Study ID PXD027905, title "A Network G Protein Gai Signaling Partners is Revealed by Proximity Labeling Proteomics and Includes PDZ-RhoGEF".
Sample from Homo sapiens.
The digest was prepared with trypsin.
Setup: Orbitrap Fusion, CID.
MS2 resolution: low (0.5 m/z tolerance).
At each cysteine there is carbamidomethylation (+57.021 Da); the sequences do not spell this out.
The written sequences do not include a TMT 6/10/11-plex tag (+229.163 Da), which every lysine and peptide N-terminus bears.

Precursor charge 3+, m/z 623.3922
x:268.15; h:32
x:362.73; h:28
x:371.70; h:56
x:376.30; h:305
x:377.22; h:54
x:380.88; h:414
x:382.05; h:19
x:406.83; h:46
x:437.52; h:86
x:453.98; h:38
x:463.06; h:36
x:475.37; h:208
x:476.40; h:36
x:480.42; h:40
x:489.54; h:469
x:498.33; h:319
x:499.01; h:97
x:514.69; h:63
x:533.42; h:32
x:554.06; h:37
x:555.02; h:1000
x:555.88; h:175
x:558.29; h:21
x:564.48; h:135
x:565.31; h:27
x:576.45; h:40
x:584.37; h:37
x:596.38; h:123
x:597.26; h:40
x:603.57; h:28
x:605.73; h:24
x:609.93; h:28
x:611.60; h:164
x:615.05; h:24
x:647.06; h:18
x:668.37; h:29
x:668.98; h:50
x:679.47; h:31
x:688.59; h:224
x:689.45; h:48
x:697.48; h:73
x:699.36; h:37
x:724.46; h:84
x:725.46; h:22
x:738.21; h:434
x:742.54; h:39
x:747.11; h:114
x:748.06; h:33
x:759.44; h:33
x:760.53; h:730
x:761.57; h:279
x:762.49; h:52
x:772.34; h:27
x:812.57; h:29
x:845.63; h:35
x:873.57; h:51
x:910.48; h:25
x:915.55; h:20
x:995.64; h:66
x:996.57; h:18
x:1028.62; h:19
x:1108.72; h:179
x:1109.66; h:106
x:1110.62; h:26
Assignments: 376.30: y1 +K, 475.37: y2 +V, 576.45: y3 +T, 760.53: y5 +PS, 380.88: y5++, 873.57: y6 +L, 437.52: y6++, 584.37: b4, 995.64: b9, 498.33: b9++, 1108.72: b10 +L, 555.02: b10++, 603.57: b11++ +P, 697.48: b13++ +ST, 747.11: b14++ +V, 742.54: y5-H2O, 489.54: b9-H2O++, 688.59: b13-H2O++, 738.21: b14-H2O++, 377.22: y1 M+1, 476.40: y2 M+1, 761.57: y5 M+1, 996.57: b9 M+1, 1109.66: b10 M+1
Sequences that fit:
  VVGVPVGSALPSTVK (high)
Chemical formula: C80[13C]8H152N18[15N]2O23
Calculated mass: 1867.1548 Da
Mass error: -0.0 ppm
Intensity explained: 74%
Backbone bonds with an ion: 7 of 14
Protein match: YEATS domain-containing protein 2 (YEATS2, Q9ULM3)
Residues: 650-664
Neutral mass: 1867.155 Da
Order not shown by the fragments: V1-V4, P5-A9